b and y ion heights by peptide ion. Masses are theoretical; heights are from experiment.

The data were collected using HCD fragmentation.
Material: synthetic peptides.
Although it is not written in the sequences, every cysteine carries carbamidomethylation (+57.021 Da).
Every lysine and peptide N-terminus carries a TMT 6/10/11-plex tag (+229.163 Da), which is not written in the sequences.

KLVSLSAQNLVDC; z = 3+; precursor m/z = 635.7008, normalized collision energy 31
179.048	380	y1
294.075	509	y2
294.218	10	b1^2
393.144	50	y3
400.294	20	b3^2
500.352	70	b5^2
543.868	110	b6^2
579.387	140	b7^2
587.428	10	b1
643.416	390	b8^2
700.437	999	b9^2
756.979	500	b10^2
806.514	120	b11^2
864.027	100	b12^2
1157.766	20	b7

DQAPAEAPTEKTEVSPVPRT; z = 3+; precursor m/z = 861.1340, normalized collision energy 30
345.197	599	b1
373.219	200	y3
473.256	599	b2
544.293	999	b3
671.898	400	y10^2
798.935	200	b11^2
835.470	400	y13^2
841.425	200	b6
870.988	400	y14^2
913.980	200	b13^2
1019.555	400	y17^2

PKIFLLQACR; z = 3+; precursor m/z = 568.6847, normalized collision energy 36
175.119	803	y1
335.150	65	y2
342.744	543	b2^2
399.286	630	b3^2
406.187	130	y3
472.820	956	b4^2
529.362	999	b5^2
534.245	261	y4
585.904	760	b6^2
647.329	456	y5
649.934	782	b7^2
685.452	369	b8^2
689.416	174	y9^2
760.413	565	y6
765.468	239	b9^2
907.482	326	y7
944.633	65	b4
1020.566	239	y8
1057.717	65	b5
1170.802	87	b6

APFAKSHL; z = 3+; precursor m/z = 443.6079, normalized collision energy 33
132.102	30	y1
269.161	130	y2
301.207	210	b1
356.193	50	y3
357.229	10	y4^2
392.748	20	y5^2
398.260	20	b2
487.315	559	b5^2
514.808	70	y7^2
530.831	999	b6^2
545.328	120	b3
599.361	70	b7^2
616.366	20	b4
713.451	10	y4
784.488	10	y5

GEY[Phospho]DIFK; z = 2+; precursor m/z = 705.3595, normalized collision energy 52
287.192	779	b1
376.276	739	y1
416.234	999	b2
523.344	380	y2
636.428	110	y3
659.264	180	b3
774.291	909	b4
887.375	40	b5

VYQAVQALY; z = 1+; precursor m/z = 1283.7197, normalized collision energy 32
329.239	310	b1
492.302	300	b2
620.361	719	b3
691.398	999	b4
790.466	679	b5
918.525	679	b6
989.562	490	b7
1102.646	160	b8

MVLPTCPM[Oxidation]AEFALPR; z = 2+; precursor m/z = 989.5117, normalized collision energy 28
272.172	97	y2
361.211	290	b1
460.279	580	b2
573.363	999	b3
603.361	97	y5
703.334	64	y12^2
931.494	97	b6
1047.529	32	y9
1405.660	322	y12
1518.744	64	y13
1706.852	32	b13

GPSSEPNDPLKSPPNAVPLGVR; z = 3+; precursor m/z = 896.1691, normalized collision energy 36
175.119	90	y1
287.192	80	b1
331.209	20	y3
461.777	10	y9^2
471.276	30	b3
510.303	50	y10^2
541.346	160	y5
558.308	50	b4
640.414	20	y6
687.351	240	b5
711.451	20	y7
732.448	100	y12^2
788.990	20	y13^2
790.938	150	b11^2
834.454	130	b12^2
837.517	999	y14^2
895.030	10	y15^2
898.447	40	b7
922.547	80	y9
988.528	20	b15^2
1000.578	90	y17^2
1013.474	729	b8
1019.600	330	y10
1024.047	50	b16^2
1065.099	10	y18^2
1073.581	60	b17^2
1106.632	210	y11
1108.615	30	y19^2
1200.658	20	y21^2
1223.611	30	b10
1256.694	30	b21^2
1463.890	20	y12
1674.026	30	y14

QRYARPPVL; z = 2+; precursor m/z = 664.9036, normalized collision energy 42
231.170	110	y2
328.223	340	y3
358.229	190	b1
425.276	999	y4
452.769	140	b5^2
514.330	100	b2
677.393	100	b3
748.430	200	b4
815.477	240	y7